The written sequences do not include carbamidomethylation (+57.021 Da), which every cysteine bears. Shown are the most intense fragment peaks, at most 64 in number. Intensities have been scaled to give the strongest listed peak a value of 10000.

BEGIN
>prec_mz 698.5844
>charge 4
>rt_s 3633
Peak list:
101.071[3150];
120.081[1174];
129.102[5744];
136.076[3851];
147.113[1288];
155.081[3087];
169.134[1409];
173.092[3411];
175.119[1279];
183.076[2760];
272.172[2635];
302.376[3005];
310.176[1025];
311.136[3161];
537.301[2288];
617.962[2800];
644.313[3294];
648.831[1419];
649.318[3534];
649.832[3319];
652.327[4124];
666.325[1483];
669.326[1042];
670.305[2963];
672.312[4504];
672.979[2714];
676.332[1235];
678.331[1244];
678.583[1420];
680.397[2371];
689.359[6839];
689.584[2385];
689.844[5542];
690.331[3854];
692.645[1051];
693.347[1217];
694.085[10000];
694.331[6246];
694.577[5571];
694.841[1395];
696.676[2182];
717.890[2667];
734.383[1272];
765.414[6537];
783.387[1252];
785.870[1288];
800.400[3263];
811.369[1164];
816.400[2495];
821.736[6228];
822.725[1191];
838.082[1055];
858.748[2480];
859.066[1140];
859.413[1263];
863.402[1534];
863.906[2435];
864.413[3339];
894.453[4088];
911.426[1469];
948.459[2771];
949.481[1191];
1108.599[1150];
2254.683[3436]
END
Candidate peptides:
1. EAQDM(ox)LNHSEKEKNNLEIDLNYK 0.99
PTMs: oxidation on M5
Chemical formula: C117H187N33O44S
Calculated mass: 2790.3130 Da
Source protein: Rho-associated protein kinase 1 (ROCK1, Q13464)
Protein positions: 654-676
Precursor neutral mass: 2790.308 Da
Labelled peaks:
* 101.071 = imm. Q
* 129.102 = y1-18
* 136.076 = imm. Y
* 147.113 = y1
* 173.092 = a2
* 183.076 = b2-18
* 310.176 = y2
* 311.136 = b3-18
* 537.301 = y4
* 652.327 = y5
* 666.325 = y22^4+
* 694.085 = precursor-18^4+
* 694.331 = precursor-17^4+
* 694.577 = precursor-17^4+ 13C
* 696.676 = y17^3+
* 734.383 = y18^3+
* 765.414 = y6
* 783.387 = y19^3+
* 821.736 = y20^3+
* 864.413 = y21^3+
* 894.453 = y7

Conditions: Species sampled: Homo sapiens. Conditions of this sample: material: cultured breast cancer cells. Cleaved with trypsin. Fragmentation was done with HCD.